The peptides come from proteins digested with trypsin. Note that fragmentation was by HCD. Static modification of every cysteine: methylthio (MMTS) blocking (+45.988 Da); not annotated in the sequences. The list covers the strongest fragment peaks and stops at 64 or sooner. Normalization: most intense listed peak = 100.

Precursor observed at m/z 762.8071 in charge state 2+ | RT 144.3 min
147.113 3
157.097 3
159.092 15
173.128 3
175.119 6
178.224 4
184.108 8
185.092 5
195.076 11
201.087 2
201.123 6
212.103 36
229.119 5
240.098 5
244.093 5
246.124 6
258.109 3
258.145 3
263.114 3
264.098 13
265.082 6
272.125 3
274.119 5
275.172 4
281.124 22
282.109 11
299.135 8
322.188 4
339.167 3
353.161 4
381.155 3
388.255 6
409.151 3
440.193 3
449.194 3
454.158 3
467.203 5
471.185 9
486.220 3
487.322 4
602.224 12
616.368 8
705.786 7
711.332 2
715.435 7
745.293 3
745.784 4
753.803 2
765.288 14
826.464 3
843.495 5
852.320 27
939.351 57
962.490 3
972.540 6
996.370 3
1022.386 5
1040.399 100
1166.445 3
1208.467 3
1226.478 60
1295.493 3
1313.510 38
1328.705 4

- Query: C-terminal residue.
  That is arginine (R).

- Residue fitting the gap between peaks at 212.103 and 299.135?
  The spacing of 87.032 matches serine (S), whose residue mass is 87.032.

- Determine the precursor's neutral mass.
  1523.600 Da; that is (m/z − 1.00728) times 2.

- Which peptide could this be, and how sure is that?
  NPSWTSSYMCFR
Conf.: 0.99
Also possible: n/a

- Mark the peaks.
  {"y1 +R": 175.12, "y2 +F": 322.19, "y3 +C": 471.19, "y4 +M": 602.22, "y5 +Y": 765.29, "y6 +S": 852.32, "y7 +S": 939.35, "y8 +T": 1040.40, "y9 +W": 1226.48, "y10 +S": 1313.51, "y11++ +P": 705.79, "b2 +NP": 212.10, "b3 +S": 299.14, "y3-NH3": 454.16, "y8-H2O": 1022.39, "y9-H2O": 1208.47, "y10-H2O": 1295.49, "b2-NH3": 195.08, "b3-H2O": 281.12, "b3-NH3": 282.11, "b4-H2O": 467.20, "a2": 184.11, "precursor-H2O++": 753.80, "internal PS-CO": 157.10, "internal PS": 185.09, "internal SW-CO": 246.12, "internal SW": 274.12, "Imm-W": 159.09}